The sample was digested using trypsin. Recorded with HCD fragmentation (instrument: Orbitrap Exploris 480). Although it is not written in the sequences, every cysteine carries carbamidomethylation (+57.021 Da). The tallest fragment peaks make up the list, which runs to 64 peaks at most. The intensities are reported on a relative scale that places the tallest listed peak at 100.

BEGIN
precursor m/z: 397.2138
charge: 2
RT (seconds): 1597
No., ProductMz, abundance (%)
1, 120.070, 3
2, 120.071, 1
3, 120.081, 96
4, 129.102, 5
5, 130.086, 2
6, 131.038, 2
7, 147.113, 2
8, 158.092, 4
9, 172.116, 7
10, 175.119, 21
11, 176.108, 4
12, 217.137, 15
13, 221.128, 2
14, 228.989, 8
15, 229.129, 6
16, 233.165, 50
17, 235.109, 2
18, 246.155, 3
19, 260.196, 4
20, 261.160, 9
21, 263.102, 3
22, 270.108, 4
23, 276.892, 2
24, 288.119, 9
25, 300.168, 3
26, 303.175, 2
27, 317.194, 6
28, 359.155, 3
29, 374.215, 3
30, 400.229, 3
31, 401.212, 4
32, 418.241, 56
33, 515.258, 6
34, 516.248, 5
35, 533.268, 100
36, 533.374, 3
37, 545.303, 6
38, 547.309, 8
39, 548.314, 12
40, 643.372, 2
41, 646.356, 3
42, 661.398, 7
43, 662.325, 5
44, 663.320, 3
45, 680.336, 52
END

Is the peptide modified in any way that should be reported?
The answer is no.

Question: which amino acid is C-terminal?
Residue: arginine (R).

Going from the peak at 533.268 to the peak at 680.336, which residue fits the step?
Gap 147.068: phenylalanine (F), residue mass 147.068.

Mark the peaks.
[(175.12, "y1"), (246.16, "y2"), (317.19, "y3"), (418.24, "y4"), (533.27, "y5"), (680.34, "y6"), (261.16, "b2"), (158.09, "y1-NH3"), (229.13, "y2-NH3"), (300.17, "y3-NH3"), (400.23, "y4-H2O"), (401.21, "y4-NH3"), (515.26, "y5-H2O"), (662.33, "y6-H2O"), (233.17, "a2"), (235.11, "internal FD-CO"), (263.10, "internal FD"), (270.11, "internal DTA-H2O"), (288.12, "internal DTA"), (359.16, "internal DTAA"), (120.08, "imm F")]

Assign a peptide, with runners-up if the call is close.
LFDTAAR
Confidence: very high